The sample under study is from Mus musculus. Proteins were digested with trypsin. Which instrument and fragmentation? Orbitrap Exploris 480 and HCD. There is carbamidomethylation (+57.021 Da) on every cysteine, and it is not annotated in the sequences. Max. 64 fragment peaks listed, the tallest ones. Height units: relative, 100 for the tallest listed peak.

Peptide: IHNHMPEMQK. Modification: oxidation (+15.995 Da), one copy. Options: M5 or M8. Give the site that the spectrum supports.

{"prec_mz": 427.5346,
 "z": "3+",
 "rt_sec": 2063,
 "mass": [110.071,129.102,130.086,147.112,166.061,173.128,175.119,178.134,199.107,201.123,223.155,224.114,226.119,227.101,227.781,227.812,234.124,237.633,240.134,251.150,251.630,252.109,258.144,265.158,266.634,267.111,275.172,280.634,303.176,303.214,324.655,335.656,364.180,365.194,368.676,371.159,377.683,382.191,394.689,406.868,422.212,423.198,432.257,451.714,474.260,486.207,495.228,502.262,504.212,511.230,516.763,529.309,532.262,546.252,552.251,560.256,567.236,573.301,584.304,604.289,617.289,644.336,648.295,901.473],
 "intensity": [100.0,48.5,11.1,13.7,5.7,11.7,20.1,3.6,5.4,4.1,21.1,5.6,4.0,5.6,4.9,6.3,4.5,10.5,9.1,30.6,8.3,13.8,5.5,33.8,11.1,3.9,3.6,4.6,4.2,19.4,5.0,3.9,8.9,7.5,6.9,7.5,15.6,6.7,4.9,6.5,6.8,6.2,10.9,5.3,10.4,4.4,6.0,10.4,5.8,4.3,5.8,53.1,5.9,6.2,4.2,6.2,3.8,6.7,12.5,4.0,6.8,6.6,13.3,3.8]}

The assignment to M8 agrees with y(5)^2 at 324.655 and y(3) at 422.212, while the assignment to M5 does not. Localized to M8: IHNHMPEM[Oxidation]QK.

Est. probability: 0.99
What each peak is: 110.071 [imm H], 129.102 [y(1)-H2O], 130.086 [y(1)-NH3], 147.112 [y(1)], 223.155 [a(2)], 251.150 [b(2)], 251.630 [b(4)^2], 258.144 [y(2)-NH3], 275.172 [y(2)], 324.655 [y(5)^2], 365.194 [b(3)], 422.212 [y(3)], 584.304 [y(5)-CH4SO]
Probably mixed in: HLMEKDPEKR/3 at m/z 428.22, with 175.119 [y(1)], 303.214 [y(2)], 382.191 [b(3)], 432.257 [y(3)], 529.309 [y(4)], 644.336 [y(5)], 901.473 [y(7)]